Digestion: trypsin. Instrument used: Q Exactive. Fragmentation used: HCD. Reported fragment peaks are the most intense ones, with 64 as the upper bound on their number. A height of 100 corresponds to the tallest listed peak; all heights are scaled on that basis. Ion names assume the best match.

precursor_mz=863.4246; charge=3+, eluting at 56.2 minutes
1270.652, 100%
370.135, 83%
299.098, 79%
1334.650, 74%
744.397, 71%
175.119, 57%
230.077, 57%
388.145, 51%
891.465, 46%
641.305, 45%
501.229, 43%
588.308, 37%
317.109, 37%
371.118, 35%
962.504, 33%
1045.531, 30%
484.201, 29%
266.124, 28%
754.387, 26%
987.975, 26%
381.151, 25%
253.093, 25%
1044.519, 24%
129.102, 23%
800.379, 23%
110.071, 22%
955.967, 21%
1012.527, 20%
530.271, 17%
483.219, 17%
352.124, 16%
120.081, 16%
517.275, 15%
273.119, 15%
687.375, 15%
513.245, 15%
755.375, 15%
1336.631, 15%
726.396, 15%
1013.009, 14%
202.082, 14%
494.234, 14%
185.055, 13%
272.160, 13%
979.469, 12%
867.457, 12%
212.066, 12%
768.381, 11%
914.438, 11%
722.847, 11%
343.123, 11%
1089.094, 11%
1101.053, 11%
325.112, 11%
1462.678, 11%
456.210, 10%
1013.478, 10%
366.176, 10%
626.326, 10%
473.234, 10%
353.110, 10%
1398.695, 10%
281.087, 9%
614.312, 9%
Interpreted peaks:
ion	m/z
y1 +R	175.119
y4 +NID	517.275
y5 +A	588.308
y6 +V	687.375
y7 +G	744.397
y8 +F	891.465
y9 +A	962.504
y12 +PQM[Oxidation]	1334.650
y14 2+ +HQ	800.379
y16 2+ +ID	914.438
y17 2+ +F	987.975
y18 2+ +I	1044.519
y19 2+ +L	1101.053
b2 +DN	230.077
b3 +S	317.109
b4 +A	388.145
b5 +L	501.229
b6 +I	614.312
y2-NH3	273.119
y12-CH4SO	1270.652
y13-H2O 2+	722.847
y17-NH3 2+	979.469
b2-H2O	212.066
b3-H2O	299.098
b4-H2O	370.135
b4-NH3	371.118
b5-H2O	483.219
b5-NH3	484.201
a2	202.082
a5	473.234
int(DH)	253.093
int(HQ)	266.124
int(SAL)	272.160
int(IDH)	366.176
int(DHQ)	381.151
int(IDHQ)	494.234
int(FIDH)	513.245
imm(H)	110.071
imm(F)	120.081
Match: DNSALIFIDHQPQM[Oxidation]AFGVANIDR
Probability: 99%
Could also be: nothing close
Share of listed intensity explained: 76% | Cleavages seen: 15 of 22 | Residues the ladder does not order: D1-N2, I8-D9, H10-Q11, P12-M14, N20-D22